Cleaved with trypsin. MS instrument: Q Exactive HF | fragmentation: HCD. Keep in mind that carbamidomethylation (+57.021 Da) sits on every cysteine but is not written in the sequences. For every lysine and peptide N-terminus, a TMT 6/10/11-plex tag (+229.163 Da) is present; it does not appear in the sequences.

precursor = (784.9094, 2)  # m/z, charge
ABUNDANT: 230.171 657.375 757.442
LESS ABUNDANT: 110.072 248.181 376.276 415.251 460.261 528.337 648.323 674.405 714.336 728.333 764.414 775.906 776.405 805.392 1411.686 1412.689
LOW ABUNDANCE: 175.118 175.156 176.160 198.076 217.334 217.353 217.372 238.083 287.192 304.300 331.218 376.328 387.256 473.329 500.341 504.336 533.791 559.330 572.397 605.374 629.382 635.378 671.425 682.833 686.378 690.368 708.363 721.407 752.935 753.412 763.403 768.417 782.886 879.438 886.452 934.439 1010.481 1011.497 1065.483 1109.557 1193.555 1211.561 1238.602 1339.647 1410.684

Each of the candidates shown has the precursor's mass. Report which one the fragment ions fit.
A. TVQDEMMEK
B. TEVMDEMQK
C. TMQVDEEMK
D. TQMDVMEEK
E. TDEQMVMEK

Select B (TEVMDEMQK). b and y ions matched in the spectrum: 4 for A, 16 for B, 4 for C, 4 for D and 4 for E.

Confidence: firm
Matched peaks: 230.171 cleaved tag, 331.218 b1+, 376.276 y1+, 460.261 b2+, 504.336 y2+, 559.330 b3+, 635.378 y3+, 690.368 b4+, 764.414 y4+, 775.906 prec-H2O++, 776.405 prec-NH3++, 805.392 b5+, 879.438 y5+, 934.439 b6+, 1010.481 y6+, 1065.483 b7+, 1109.557 y7+, 1193.555 b8+, 1238.602 y8+